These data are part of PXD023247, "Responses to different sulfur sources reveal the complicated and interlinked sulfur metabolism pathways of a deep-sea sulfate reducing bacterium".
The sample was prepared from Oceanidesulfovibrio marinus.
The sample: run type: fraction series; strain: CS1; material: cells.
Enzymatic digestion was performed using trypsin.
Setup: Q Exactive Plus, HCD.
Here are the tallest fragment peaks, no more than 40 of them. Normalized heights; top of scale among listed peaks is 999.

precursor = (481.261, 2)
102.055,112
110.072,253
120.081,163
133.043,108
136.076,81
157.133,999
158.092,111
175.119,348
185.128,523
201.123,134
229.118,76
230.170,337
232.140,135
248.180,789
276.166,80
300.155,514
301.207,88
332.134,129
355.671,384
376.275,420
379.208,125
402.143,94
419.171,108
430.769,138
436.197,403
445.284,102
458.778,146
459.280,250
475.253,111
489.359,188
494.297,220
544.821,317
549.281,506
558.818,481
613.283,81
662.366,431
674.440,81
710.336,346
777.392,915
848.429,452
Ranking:
  LADLLC[+57.0215]TR [99%]
Calculated monoisotopic mass: 960.5063 Da
Bond coverage: 7 of 7
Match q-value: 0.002
Order not shown by the fragments: none
Assigned peaks: 175.119 y1 | 276.166 y2 | 436.197 y3 | 549.281 y4 | 662.366 y5 | 777.392 y6 | 848.429 y7 | 185.128 b2 | 300.155 b3 | 158.092 y1-NH3 | 419.171 y3-NH3 | 157.133 a2 | 201.123 internal DL-CO | 229.118 internal DL | 133.043 immonium C(cam)